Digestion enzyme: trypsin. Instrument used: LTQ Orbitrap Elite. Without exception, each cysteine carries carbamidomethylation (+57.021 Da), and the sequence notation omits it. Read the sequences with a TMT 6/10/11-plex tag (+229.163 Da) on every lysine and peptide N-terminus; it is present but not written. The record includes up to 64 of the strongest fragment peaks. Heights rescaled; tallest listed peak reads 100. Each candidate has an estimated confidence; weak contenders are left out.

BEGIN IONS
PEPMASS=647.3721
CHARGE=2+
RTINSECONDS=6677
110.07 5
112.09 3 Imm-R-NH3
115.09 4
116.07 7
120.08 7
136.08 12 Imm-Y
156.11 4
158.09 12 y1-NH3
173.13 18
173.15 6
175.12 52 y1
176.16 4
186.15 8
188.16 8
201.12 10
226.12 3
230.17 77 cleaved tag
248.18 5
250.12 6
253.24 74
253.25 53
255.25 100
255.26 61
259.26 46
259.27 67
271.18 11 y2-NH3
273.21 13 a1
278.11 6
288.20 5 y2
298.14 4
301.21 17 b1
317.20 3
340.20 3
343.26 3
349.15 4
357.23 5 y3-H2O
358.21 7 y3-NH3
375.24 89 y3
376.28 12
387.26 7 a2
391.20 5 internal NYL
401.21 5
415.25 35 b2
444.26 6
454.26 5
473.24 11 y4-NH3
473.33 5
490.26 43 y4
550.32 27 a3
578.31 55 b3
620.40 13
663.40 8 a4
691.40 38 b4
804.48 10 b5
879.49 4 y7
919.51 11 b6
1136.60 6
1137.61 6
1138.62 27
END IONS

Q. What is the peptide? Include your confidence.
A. ANYLIN[Deamidated]SLR (99%)

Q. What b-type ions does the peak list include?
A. b1, b2, b3, b4, b5 and b6.

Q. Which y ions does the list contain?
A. y1, y2, y3, y4 and y7.

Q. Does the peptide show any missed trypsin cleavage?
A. No missed sites.